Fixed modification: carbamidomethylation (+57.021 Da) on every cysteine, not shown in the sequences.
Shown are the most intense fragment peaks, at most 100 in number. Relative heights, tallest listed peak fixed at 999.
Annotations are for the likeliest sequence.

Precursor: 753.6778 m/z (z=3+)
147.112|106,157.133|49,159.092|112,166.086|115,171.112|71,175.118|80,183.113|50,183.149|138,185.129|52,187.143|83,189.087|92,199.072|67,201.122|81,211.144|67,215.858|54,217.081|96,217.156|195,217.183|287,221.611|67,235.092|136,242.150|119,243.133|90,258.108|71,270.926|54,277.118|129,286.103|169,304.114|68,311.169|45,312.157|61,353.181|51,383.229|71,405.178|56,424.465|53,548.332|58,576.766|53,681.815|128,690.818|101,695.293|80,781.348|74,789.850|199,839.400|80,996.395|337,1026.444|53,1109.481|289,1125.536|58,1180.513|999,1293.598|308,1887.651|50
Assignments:
y2+ +TD	235.092
b6+	695.293
b8+ +WD	996.395
b9+ +L	1109.481
b10+ +A	1180.513
b11+ +L	1293.598
b12++ +S	690.818
y2-H2O+	217.081
y3-H2O+	304.114
b12-H2O++	681.815
b14-H2O++	789.850
int. LA-CO	157.133
int. LS-H2O	183.113
int. LA	185.129
int. ST	189.087
int. LS	201.122
int. LE	243.133
int. GAE	258.108
W immonium	159.092
Sequences that fit:
1) HGAEHYWDLALSESVLESTD, 0.90
Mods: none
Chemical formula: C99H143N25O36
Monoisotopic mass: 2258.0128 Da
Precursor error: -0.5 ppm
Bonds covered: 7 of 19
From protein: U4/U6 small nuclear ribonucleoprotein Prp3 (PRPF3, O43395)
Residues: 664-683
Species: Homo sapiens
Measured neutral mass: 2258.012 Da

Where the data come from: The sample is from Homo sapiens. Sample details: material: cells; extract: streptavidin pull-down of biotinylated proteins. Digestion protease: trypsin. Which instrument? Q Exactive HF. Processing: isotope clusters collapsed and converted to charge 1; other peaks left as measured.